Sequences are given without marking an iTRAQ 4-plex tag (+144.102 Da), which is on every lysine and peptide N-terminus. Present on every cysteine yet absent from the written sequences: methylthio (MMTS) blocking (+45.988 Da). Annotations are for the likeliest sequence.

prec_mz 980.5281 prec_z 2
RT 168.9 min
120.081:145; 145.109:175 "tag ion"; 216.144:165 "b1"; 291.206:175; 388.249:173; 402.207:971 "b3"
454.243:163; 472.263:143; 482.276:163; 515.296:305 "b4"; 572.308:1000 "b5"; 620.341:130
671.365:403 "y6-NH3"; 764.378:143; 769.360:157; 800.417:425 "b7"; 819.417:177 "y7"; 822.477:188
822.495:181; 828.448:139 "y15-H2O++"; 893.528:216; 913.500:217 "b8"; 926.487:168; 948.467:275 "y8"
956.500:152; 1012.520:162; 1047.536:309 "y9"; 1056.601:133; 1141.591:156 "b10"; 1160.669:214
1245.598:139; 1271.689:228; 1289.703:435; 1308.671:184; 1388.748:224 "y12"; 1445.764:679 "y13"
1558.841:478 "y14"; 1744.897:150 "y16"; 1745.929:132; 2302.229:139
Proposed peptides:
#1 AADLGVELVEMDTLLAR (99%)
Chemical formula: C82[13C]3H146N21[15N]O28S
Theoretical neutral mass: 1959.0469 Da
Precursor mass error: -2.7 ppm
Cleavages seen: 8 of 16
Species: Acidithiobacillus ferrooxidans
Precursor neutral mass: 1959.042 Da
Stretches of unproven order: A2-D3, V6-E7, M11-R17

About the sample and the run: The sample comes from Acidithiobacillus ferrooxidans ATCC 53993. Experimental condition: strain: ATCC 53993; material: cells; itraq mix: control (114), adapted to 100 mM CdSO4 (115), 60 min shock in 75 mM CdSO4 (116). Protease used: trypsin. Instrument = TripleTOF 5600.